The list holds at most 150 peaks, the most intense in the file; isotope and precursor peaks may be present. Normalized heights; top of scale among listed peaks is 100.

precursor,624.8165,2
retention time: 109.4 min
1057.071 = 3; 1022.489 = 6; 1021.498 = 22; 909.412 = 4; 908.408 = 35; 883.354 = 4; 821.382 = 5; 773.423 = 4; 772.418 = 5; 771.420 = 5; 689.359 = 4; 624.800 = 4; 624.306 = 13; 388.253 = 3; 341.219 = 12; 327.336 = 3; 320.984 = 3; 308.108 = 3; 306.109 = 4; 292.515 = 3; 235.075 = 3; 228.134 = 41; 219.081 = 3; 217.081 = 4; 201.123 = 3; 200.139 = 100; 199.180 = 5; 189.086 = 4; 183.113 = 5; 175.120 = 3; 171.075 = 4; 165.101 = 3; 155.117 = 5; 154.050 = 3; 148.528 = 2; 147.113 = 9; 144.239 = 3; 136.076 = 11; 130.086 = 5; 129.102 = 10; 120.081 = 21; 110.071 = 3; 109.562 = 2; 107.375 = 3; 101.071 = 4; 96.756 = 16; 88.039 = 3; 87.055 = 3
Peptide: NIISC[Carbamidomethyl]GTDAAVK
Assignment confidence: fairly confident
Alternatives: none close
Modifications: carbamidomethylation on C5
Theoretical neutral mass: 1247.6180 Da
Precursor error: +0.4 ppm
Backbone bonds with an ion: 5 of 11
From protein: Uncharacterized protein (TRIADDRAFT_60810, B3S907)
Order not shown by the fragments: N1-I2, C5-D8, A9-V11
What each peak is: a1 at 87.055, imm. D at 88.039, y1-H2O at 129.102, y1-NH3 at 130.086, y1 at 147.113, internal IS-H2O at 183.113, internal TD-CO at 189.086, a2 at 200.139, internal IS at 201.123, internal TD at 217.081, b2 at 228.134, b3 at 341.219, y4 at 388.253, y8 at 821.382, y9 at 908.408, y9 13C at 909.412, y10 at 1021.498

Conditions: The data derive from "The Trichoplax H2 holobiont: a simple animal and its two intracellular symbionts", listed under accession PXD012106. Species sampled: Trichoplax sp. H2. Experimental condition: material: whole animals. The protease used was trypsin. The instrument in this experiment was Q Exactive; ions were fragmented by HCD.